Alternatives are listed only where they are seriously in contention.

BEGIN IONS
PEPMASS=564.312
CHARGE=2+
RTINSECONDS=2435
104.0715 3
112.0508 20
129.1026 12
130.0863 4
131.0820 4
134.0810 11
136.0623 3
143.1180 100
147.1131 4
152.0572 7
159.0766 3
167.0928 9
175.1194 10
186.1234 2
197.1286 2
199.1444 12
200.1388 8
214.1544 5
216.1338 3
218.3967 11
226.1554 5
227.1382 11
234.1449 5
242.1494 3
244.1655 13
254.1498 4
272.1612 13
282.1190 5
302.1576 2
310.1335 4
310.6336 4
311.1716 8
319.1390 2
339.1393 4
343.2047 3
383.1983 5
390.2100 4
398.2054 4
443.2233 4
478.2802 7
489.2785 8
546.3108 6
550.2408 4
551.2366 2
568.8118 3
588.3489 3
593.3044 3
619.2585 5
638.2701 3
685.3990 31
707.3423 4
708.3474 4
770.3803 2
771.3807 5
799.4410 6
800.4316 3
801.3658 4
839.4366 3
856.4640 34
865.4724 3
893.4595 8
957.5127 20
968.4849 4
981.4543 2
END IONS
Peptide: [+57.0215]-ITGNPVVTNR, probability 85%; else other, probability 15%
Elemental formula: C47H82N16O16
Calculated mass: 1126.6095 Da
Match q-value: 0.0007
Protein match: Helicase MOV-10 (MOV10, Q9HCE1)
Location: 261-270
Precursor neutral mass: 1126.609 Da
Order taken from the database: T8-N9
Annotated peaks: {"y1": 175.1194, "y3": 390.2100, "y4": 489.2785, "y5": 588.3489, "y6": 685.3990, "y6²⁺": 343.2047, "y7": 799.4410, "y8": 856.4640, "y9": 957.5127, "b2": 272.1612, "b4": 443.2233, "y8-NH3": 839.4366, "b2-H2O": 254.1498, "b3-H2O": 311.1716, "a1": 143.1180, "a2": 244.1655, "internal TG-CO": 131.0820, "internal TG": 159.0766, "internal PV": 197.1286, "internal VV": 199.1444}

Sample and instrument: Origin (species): Homo sapiens. Experimental condition: material: CD4+ T helper cells (TH0 culture); treatment: UV crosslinking; extract: oligo-dT RNA interactome capture eluate, RNase treated. Enzyme used for proteolysis: trypsin. The peptide ions were fragmented by HCD; the mass spectrometer was Q Exactive HF.